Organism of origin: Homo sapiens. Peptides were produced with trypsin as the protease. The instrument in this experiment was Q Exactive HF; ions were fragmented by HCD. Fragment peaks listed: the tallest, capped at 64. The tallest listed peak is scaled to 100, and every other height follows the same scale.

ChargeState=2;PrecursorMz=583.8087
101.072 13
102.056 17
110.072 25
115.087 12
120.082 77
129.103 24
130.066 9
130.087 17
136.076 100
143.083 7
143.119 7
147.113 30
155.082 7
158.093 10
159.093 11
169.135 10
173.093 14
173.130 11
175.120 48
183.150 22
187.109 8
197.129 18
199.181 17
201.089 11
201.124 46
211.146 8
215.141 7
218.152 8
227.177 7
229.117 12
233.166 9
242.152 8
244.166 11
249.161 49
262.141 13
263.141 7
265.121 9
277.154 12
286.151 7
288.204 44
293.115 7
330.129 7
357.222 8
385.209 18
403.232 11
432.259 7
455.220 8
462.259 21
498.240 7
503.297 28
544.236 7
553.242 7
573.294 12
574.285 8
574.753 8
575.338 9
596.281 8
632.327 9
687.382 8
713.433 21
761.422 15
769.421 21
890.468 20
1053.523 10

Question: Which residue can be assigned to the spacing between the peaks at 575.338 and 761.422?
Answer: The gap amounts to 186.084; the matching residue is tryptophan (W) at residue mass 186.079.

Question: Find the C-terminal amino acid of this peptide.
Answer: Lysine, K.

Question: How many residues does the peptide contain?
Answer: The peptide is 9 residues long.

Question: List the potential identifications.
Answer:
1) LYEWISIDK	99%

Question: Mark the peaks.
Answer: [(136.08, "imm Y"), (249.16, "a2"), (147.11, "y1"), (129.10, "y1-H2O"), (462.26, "y4"), (890.47, "y7"), (130.09, "y1-NH3"), (102.06, "imm E"), (761.42, "y6"), (262.14, "y2"), (277.15, "b2"), (159.09, "imm W"), (1053.52, "y8"), (575.34, "y5")]

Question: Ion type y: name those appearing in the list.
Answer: y1, y2, y4, y5, y6, y7 and y8.

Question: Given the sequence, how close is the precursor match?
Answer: m/z (calc) = 583.8082; error = +0.8 ppm.

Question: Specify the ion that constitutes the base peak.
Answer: m/z 136.076 is identified as imm Y, representing the immonium ion of tyrosine.